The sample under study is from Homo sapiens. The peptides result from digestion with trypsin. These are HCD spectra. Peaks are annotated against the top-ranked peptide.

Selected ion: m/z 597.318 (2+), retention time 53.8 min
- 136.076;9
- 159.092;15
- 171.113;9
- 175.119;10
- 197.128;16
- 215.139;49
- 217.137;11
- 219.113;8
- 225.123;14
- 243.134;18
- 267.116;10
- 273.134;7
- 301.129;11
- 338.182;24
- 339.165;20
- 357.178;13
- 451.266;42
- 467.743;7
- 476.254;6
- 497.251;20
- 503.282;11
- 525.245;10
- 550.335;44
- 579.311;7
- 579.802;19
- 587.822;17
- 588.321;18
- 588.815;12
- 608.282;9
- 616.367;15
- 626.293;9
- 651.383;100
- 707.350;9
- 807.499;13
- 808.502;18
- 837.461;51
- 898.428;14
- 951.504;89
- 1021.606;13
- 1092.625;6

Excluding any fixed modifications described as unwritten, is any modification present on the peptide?
Yes, the peptide carries deamidation on Q1.

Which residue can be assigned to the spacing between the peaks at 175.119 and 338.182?
Subtraction gives 163.063, which matches the residue mass of tyrosine (Y) (163.063).

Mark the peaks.
136.076 imm(Y)
159.092 imm(W)
175.119 y1
215.139 a2
225.123 b2-H2O
243.134 b2
273.134 int. NW-CO
301.129 int. NW
338.182 y2
339.165 b3-H2O
357.178 b3
451.266 y3
467.743 y7-NH3^2
476.254 y7^2
525.245 b4-H2O
550.335 y4
626.293 b5-H2O
651.383 y5
837.461 y6
951.504 y7

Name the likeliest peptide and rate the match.
Q(deam)INWTVLYR
Assignment confidence: confident

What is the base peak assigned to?
For m/z 651.383, the assignment is y5: the last 5 residues (TVLYR), charge 1+.

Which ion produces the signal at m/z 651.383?
m/z 651.383 is assigned as y5, that is, the last 5 residues (TVLYR), charge 1+.

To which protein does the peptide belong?
Large ribosomal subunit protein eL24 (RPL24, P83731), residues 48 to 56.